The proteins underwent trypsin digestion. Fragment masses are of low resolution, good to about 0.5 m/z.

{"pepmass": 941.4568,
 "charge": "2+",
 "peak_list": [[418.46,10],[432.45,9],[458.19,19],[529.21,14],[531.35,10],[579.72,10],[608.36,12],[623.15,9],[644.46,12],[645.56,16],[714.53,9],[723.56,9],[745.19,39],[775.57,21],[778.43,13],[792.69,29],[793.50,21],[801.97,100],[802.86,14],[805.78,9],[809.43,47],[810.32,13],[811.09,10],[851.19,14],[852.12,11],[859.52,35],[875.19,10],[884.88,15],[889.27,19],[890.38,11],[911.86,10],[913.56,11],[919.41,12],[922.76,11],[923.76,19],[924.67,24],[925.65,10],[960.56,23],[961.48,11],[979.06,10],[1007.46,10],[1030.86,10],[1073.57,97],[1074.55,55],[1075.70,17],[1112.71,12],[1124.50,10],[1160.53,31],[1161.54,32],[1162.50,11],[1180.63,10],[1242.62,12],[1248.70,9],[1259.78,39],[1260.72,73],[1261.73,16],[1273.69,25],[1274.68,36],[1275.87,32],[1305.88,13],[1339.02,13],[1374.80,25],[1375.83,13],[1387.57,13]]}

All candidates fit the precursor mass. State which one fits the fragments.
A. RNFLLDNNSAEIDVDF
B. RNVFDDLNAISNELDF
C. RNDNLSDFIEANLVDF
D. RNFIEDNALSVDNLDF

D = RNFIEDNALSVDNLDF.

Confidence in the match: secure
Labelled peaks:
* 623.15 = y5
* 809.43 = y7
* 418.46 = b3
* 531.35 = b4
* 775.57 = b6
* 960.56 = b8
* 1073.57 = b9
* 1160.53 = b10
* 1259.78 = b11
* 1374.80 = b12
* 745.19 = b13^2
* 1242.62 = b11-NH3
* 810.32 = y7+i
* 961.48 = b8+i
* 1074.55 = b9+i
* 1375.83 = b12+i